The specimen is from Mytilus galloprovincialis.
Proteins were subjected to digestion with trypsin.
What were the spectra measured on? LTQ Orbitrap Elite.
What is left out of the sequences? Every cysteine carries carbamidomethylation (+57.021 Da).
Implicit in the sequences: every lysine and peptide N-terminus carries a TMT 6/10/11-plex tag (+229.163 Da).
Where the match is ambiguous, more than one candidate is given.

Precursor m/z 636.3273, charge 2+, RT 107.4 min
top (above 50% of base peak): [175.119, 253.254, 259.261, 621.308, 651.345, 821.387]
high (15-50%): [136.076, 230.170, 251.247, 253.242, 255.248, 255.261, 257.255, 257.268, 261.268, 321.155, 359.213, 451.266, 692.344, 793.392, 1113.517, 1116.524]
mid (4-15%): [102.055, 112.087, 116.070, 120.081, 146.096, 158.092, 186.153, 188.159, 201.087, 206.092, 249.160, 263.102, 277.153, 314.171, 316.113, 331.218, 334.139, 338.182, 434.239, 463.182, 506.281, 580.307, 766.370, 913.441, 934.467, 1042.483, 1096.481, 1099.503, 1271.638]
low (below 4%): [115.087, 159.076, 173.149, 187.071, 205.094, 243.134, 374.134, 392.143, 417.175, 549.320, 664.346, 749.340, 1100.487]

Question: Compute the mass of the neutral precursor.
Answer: The neutral mass is 1270.640 Da, from (m/z − 1.00728) × 2.

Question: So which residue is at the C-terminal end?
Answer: Arginine, R.

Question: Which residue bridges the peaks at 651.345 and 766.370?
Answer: The gap is 115.025, which matches aspartate (D), residue mass 115.027.

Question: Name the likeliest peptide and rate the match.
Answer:
* EFDAELYR [99%]

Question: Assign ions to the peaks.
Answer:
ion	m/z
y1	175.119
y2	338.182
y3	451.266
y4	580.307
y5	651.345
y6	766.370
y7	913.441
b1	359.213
b2	506.281
b3	621.308
b4	692.344
b5	821.387
b6	934.467
y1-NH3	158.092
y2-NH3	321.155
y3-NH3	434.239
y6-NH3	749.340
a1	331.218
a4	664.346
a5	793.392
parent	1271.638
int DA-CO	159.076
int DA	187.071
int AE	201.087
int EL	243.134
int LY-CO	249.160
int FD	263.102
int LY	277.153
int AEL	314.171
int DAE	316.113
int FDA	334.139
int FDAE	463.182
immonium E	102.055
immonium R-NH3	112.087
immonium F	120.081
immonium Y	136.076
cleaved tag	230.170